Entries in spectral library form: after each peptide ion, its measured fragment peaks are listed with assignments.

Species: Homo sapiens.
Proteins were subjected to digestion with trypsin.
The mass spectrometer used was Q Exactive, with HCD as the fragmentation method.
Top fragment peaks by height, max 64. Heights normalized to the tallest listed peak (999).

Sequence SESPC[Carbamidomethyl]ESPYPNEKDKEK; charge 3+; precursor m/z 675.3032
126.055 -> 43
129.103 -> 290 <y1-H2O>
130.087 -> 57 <y1-NH3>
133.043 -> 43 <Imm-C(cam)>
136.076 -> 121 <Imm-Y>
141.103 -> 39
147.113 -> 117 <y1>
154.050 -> 139
157.098 -> 89 <SP-CO internal>
169.098 -> 87
171.077 -> 114
175.119 -> 164
178.054 -> 45
185.092 -> 53 <SP internal>
189.088 -> 485 <a2>
199.182 -> 45
217.083 -> 768 <b2>
233.129 -> 43
236.103 -> 39
246.157 -> 46
258.092 -> 196 <PC[Carbamidomethyl] internal>
258.109 -> 42
258.146 -> 35 <y2-H2O>
276.157 -> 42 <y2>
286.104 -> 43 <b3-H2O>
304.115 -> 239 <b3>
387.134 -> 96 <PC[Carbamidomethyl]E internal>
404.252 -> 46 <y3>
419.763 -> 43
456.156 -> 35
474.167 -> 186 <ESPC[Carbamidomethyl] internal>
494.261 -> 221 <y8^2>
513.774 -> 188
519.279 -> 42 <y4>
543.190 -> 33 <b5-H2O>
548.282 -> 96
555.297 -> 44
555.799 -> 108
560.280 -> 434
561.199 -> 35 <b5>
574.268 -> 712 <y14^3>
582.264 -> 37
597.276 -> 133
603.275 -> 72 <y15^3>
603.613 -> 173
618.317 -> 34
624.319 -> 58 <y10^2>
624.820 -> 105
627.317 -> 999
656.799 -> 39
659.352 -> 203
667.833 -> 199 <y11^2>
723.349 -> 95 <y12-H2O^2>
734.286 -> 98 <PC[Carbamidomethyl]ESPY internal>
804.364 -> 33
812.369 -> 286 <y13^2>
859.417 -> 35
860.898 -> 569 <y14^2>
884.420 -> 41
895.902 -> 37 <y15-NH3^2>
904.415 -> 321 <y15^2>
987.513 -> 293 <y8>
1247.633 -> 154 <y10>
1334.657 -> 78 <y11>
Match confidence: confident, 99%